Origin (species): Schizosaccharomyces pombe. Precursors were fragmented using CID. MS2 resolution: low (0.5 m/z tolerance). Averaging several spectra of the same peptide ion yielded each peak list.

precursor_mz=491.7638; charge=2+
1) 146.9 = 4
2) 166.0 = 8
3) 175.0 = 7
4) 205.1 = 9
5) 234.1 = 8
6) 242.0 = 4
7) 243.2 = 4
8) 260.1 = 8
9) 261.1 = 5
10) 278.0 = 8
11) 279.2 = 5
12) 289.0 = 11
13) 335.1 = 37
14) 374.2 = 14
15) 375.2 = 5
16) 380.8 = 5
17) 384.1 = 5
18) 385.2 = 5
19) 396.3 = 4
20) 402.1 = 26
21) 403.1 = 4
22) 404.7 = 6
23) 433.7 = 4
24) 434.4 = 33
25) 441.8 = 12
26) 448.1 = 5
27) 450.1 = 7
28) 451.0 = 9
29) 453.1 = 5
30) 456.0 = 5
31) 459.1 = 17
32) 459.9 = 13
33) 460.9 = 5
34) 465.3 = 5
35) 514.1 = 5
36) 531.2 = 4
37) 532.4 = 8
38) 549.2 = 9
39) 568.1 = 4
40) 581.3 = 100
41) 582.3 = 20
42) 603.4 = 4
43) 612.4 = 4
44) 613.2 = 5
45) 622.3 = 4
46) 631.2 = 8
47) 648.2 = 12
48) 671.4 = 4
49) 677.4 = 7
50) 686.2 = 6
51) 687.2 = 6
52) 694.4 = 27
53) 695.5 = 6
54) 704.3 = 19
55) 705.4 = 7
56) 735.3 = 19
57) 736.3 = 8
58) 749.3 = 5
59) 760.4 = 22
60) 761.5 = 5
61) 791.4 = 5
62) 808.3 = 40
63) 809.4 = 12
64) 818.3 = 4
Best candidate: SSNLFVTSK (99%)
PTMs: none
Formula: C43H71N11O15
Source protein: Methylenetetrahydrofolate reductase 2 (met11, O74927)
Residues: 355-363
Stretches of unproven order: S8-K9
Ion assignments: {"175.0": "b2+", "234.1": "y2+", "289.0": "b3+", "335.1": "y3+", "384.1": "b4-H2O+", "402.1": "b4+", "403.1": "b4+ iso1", "404.7": "y7++", "434.4": "y4+", "531.2": "b5-H2O+", "549.2": "b5+", "581.3": "y5+", "582.3": "y5+ iso1", "631.2": "b6-NH3+", "648.2": "b6+", "677.4": "y6-NH3+", "694.4": "y6+", "695.5": "y6+ iso1", "749.3": "b7+", "791.4": "y7-NH3+", "808.3": "y7+", "809.4": "y7+ iso1", "818.3": "b8-H2O+"}